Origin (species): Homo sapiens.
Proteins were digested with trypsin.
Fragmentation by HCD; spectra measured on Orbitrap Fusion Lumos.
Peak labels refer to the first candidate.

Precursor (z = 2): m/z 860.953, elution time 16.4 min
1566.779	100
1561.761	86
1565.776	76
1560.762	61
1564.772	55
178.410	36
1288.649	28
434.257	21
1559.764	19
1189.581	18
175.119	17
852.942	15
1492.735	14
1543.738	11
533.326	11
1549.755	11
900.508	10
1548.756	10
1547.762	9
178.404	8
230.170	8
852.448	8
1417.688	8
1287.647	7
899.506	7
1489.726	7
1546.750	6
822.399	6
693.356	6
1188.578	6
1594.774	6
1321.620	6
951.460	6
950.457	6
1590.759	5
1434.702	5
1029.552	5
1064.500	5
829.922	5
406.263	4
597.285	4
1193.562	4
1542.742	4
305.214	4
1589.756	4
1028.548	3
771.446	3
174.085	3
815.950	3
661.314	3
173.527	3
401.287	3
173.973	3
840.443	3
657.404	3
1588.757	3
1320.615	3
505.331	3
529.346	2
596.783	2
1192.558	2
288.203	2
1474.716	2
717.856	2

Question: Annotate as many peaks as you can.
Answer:
175.119: y1
288.203: y2
305.214: tag ion
401.287: y3
406.263: a1
434.257: b1
505.331: a2
529.346: y4
533.326: b2
657.404: y5
693.356: b3
771.446: y6
822.399: b4
899.506: y7
950.457: b5
951.460: b5 13C
1028.548: y8
1064.500: b6
1188.578: y9
1192.558: b7
1287.647: y10
1320.615: b8

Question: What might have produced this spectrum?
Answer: (tmtpro)-EVC(cam)EQNQQLLR
P(correct): 0.99

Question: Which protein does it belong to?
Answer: Chromosome-associated kinesin KIF4A (KIF4A, O95239), residues 975 to 985.

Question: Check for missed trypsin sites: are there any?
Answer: No.

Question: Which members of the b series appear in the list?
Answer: b1, b2, b3, b4, b5, b6, b7 and b8.